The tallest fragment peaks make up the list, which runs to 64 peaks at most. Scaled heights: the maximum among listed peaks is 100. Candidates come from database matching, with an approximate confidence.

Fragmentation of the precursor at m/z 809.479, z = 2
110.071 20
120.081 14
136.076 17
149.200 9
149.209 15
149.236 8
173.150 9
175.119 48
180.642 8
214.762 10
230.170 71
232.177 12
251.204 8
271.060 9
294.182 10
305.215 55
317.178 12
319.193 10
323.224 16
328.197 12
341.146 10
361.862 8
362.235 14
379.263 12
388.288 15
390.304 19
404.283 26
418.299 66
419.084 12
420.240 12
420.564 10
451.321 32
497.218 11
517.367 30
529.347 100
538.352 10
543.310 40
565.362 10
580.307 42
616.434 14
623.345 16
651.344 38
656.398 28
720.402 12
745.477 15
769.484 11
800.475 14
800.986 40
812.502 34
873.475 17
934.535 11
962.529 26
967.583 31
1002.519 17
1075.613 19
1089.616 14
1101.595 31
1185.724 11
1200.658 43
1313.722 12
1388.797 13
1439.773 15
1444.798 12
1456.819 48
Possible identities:
1. (tmtpro)-IVVETQDALGLR (99%)
Monoisotopic mass: 1616.9422 Da | Share of listed intensity explained: 36% | Bonds covered: 6 of 11 | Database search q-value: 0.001 | Source protein: Cadherin-5 (Cdh5, P55284) | Protein positions: 223-234 | Taxon: Mus musculus | Stretches of unproven order: T5-D7, A8-L11
Peak annotations: y1 175.119; whole tag 305.215; y3-NH3 328.197; a1 390.304; b1 418.299; b2 517.367; y5 529.347; b3 616.434; b4 745.477; prec-H2O 2+ 800.475; y8 873.475; y9 1002.519; b7 1089.616; y10 1101.595; y11 1200.658; b10-NH3 1313.722

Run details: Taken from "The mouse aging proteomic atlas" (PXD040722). Taxon: Mus musculus. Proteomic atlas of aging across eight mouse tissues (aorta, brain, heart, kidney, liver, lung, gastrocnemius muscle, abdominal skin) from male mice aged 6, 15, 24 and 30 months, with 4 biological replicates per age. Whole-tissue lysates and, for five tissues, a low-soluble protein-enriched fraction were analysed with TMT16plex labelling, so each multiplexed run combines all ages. Recorded for this sample: strain: C57BL/6J; genotype: wild type; mixed in run: ages 6, 15, 24 and 30 months. Proteolytic enzyme: trypsin. Data were collected on Orbitrap Fusion Lumos.